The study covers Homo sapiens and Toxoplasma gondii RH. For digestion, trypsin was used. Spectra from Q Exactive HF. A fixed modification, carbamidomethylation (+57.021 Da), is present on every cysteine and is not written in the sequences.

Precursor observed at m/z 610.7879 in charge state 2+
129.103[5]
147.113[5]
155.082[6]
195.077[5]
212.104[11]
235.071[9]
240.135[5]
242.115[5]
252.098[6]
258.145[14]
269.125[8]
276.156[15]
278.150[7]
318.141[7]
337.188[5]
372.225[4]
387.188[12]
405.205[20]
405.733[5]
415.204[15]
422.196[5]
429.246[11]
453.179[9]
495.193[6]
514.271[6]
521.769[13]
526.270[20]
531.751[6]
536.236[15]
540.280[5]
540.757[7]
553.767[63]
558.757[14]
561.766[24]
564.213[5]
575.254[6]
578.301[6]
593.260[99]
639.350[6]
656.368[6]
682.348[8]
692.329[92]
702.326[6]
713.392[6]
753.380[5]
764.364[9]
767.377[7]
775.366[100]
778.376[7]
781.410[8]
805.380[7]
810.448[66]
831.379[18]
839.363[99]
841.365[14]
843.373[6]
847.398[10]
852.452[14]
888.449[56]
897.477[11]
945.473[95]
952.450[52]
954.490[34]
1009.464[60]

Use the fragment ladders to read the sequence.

The precursor's neutral mass is 1219.561 Da, given m/z 610.7879 and charge 2+.

Stepping through the y ions from the C-terminus, beginning from water plus a proton (19.018):
y1 147.113: +128.095 = K
y2 276.156: +129.043 = E
y4 536.236: +260.080 = a gap consistent with E + M
y5 593.260: +57.024 = G
y6 692.329: +99.069 = V
y7 839.363: +147.034 = M(+15.99)
y8 952.450: +113.087 = L/I
y9 1009.464: +57.014 = G
The whole peptide (MH+) lies 211.10 above the last y ion, matching a gap consistent with N + P

b ions, from the N-terminus, starting at a proton (1.007):
b2 212.104: +211.097 = a gap consistent with N + P
b3 269.125: +57.021 = G

The steps fix [211.097 Da]GLM[Oxidation]VG[260.080 Da]EK, where a mass stands for residues that they leave open. L is written for L/I.

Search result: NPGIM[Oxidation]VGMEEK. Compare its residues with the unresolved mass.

211.097: NP, 211.096 by calculation
260.080: ME, 260.083 by calculation
Peptide mass: 1219.558 Da (calculated).

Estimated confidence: very strong
Ion assignments:
129.103,y1-H2O
147.113,y1
155.082,internal-PG
195.077,b2-NH3
212.104,b2
252.098,b3-NH3
258.145,y2-H2O
269.125,b3
276.156,y2
387.188,y3-H2O
415.204,internal-PGIM[Oxidation]
514.271,internal-PGIM[Oxidation]V
521.769,y10-CH4SO 2+
536.236,y4
553.767,y10 2+
575.254,y5-H2O
593.260,y5
692.329,y6
775.366,y7-CH4SO
839.363,y7
888.449,y8-CH4SO
945.473,y9-CH4SO
952.450,y8
1009.464,y9